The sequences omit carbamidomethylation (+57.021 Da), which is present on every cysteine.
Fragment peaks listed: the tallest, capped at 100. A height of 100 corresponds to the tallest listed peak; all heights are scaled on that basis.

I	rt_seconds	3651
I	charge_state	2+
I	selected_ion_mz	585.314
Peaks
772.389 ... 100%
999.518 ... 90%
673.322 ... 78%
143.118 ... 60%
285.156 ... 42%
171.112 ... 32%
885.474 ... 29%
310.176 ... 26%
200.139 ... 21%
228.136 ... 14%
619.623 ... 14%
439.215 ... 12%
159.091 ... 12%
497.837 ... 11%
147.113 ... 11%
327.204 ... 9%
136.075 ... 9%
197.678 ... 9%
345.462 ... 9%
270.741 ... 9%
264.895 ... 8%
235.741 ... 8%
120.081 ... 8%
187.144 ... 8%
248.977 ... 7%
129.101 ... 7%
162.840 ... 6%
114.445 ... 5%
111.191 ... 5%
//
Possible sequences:
1) AVNLVSFEYK (0.99)
Formula: C55H84N12O16
Theoretical neutral mass: 1168.6128 Da
Explained intensity: 83%
Neutral mass: 1168.613 Da
Order not fixed by the main ion series: A1-V2, S6-F7
What each peak is: 120.081 (F immonium), 129.101 (y1-H2O), 136.075 (Y immonium), 143.118 (a2), 147.113 (y1), 171.112 (b2), 200.139 (internal NL-CO), 228.136 (internal NL), 285.156 (b3), 310.176 (y2), 327.204 (internal VNL), 439.215 (y3), 673.322 (y5), 772.389 (y6), 885.474 (y7), 999.518 (y8)

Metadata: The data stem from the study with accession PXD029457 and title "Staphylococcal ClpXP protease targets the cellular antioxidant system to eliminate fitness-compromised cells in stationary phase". Organism of origin: Staphylococcus aureus. Protein cleavage by trypsin. Mass spectrometer used: Orbitrap Fusion Lumos.